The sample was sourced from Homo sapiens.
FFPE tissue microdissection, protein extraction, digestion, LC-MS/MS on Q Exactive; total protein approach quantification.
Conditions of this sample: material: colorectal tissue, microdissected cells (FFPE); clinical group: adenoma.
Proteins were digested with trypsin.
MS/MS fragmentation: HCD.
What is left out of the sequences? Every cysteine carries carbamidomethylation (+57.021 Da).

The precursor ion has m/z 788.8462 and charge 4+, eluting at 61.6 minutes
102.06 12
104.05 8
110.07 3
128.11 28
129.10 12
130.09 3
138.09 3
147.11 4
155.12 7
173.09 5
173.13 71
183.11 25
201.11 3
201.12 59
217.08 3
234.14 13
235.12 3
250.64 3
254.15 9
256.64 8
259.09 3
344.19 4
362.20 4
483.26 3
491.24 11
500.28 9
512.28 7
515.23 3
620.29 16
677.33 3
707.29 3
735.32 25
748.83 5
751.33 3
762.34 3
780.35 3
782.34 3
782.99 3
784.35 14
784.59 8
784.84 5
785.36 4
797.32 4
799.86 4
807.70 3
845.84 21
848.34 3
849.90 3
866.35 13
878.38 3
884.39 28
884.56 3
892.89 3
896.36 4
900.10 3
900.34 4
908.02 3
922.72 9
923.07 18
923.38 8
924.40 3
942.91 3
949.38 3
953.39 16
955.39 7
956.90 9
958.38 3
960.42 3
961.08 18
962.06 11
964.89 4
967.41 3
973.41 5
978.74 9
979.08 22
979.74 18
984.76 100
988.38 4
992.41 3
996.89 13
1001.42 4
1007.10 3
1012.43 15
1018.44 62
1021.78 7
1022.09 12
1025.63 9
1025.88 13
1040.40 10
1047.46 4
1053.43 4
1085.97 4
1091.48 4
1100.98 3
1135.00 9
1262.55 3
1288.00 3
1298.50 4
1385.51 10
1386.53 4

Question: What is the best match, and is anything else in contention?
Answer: VTADDQRSSSLSNTPHASEESSMDEEQSK
How sure: near certain

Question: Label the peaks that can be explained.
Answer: 984.76 (y27(3+)); 173.13 (a2); 1018.44 (y28(3+)); 201.12 (b2); 884.39 (y24(3+)); 735.32 (y6); 183.11 (b2-H2O); 845.84 (y15(2+)); 961.08 (y26(3+)); 620.29 (y5); 953.39 (y8); 784.35 (precursor-H2O(4+)); 996.89 (y18(2+)); 234.14 (y2); 866.35 (y7); 102.06 (immonium E); 129.10 (y1-H2O); 491.24 (y4); 1385.51 (y12); 1040.40 (y9); 922.72 (y25(3+)); 1135.00 (b22-H2O(2+)); 254.15 (b3-H2O); 104.05 (immonium M); 784.59 (precursor-NH3(4+)); 173.09 (y3-NH3(2+)); 784.84 (precursor-NH3(4+)+i); 147.11 (y1); 988.38 (y18-NH3(2+)); 896.36 (y16(2+)); 362.20 (y3); 1053.43 (y19(2+)); 1047.46 (b10); 1298.50 (y11); 797.32 (y14(2+)); 1091.48 (b21-H2O(2+)); 344.19 (y3-H2O); 235.12 (int PH); 848.34 (y7-H2O); 130.09 (y1-NH3); 259.09 (int EE); 960.42 (b9); 217.08 (int SE); 110.07 (immonium H); 515.23 (b10-H2O(2+))

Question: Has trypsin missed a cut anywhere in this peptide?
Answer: After R7; 1 in total.

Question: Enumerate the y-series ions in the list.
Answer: y1, y2, y3, y4, y5, y6, y7, y8, y9, y11, y12, y14, y15, y16, y18, y19, y24, y25, y26, y27 and y28.

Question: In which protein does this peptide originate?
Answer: Protein phosphatase Slingshot homolog 2 (SSH2, Q76I76), residues 699 to 727.

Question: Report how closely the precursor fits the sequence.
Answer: The error is +2.3 ppm relative to the theoretical m/z of 788.8444.